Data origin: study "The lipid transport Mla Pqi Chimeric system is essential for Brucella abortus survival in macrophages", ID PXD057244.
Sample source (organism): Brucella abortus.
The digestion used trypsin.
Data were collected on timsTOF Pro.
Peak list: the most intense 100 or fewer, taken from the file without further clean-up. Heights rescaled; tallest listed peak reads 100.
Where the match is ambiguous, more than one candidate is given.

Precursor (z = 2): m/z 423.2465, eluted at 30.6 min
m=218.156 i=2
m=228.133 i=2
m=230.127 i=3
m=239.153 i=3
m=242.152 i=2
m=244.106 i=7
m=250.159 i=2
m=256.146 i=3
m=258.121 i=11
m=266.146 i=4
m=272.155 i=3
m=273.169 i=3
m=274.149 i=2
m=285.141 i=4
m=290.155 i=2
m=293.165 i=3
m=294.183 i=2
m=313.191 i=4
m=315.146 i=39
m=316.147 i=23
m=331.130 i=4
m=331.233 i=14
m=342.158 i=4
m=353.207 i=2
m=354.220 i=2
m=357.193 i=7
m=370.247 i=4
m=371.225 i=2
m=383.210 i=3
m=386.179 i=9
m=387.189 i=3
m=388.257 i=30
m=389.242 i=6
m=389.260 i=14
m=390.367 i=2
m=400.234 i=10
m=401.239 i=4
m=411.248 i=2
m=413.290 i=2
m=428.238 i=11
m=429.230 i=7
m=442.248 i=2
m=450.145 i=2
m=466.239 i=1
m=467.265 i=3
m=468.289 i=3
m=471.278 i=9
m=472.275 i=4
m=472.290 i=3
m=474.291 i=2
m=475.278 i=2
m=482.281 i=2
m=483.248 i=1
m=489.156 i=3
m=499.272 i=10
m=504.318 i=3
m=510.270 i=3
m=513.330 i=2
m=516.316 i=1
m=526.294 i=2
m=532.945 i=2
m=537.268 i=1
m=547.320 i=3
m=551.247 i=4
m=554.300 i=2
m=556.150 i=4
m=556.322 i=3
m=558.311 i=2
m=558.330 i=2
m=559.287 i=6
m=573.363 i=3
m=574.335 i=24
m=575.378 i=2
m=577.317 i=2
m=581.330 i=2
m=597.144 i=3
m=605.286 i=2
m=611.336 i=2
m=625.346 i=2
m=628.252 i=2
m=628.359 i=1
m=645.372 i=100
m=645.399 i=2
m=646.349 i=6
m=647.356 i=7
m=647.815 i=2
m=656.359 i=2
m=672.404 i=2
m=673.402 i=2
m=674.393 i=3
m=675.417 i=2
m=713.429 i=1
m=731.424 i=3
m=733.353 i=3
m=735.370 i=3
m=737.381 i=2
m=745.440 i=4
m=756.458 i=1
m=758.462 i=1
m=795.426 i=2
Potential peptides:
- SLAWGIAK: medium, 65%
- SIAWGIAK: very low, 35%
Peak assignments, assuming the first:
ion	m/z
y(3)	331.23
y(4)	388.26
y(5)	574.34
y(6)	645.37
y(7)	758.46
y(4)-H2O	370.25
y(4)-NH3	371.23
int GIA	242.15
int AWG	315.15
int WGI	357.19
y(4) isotope	389.26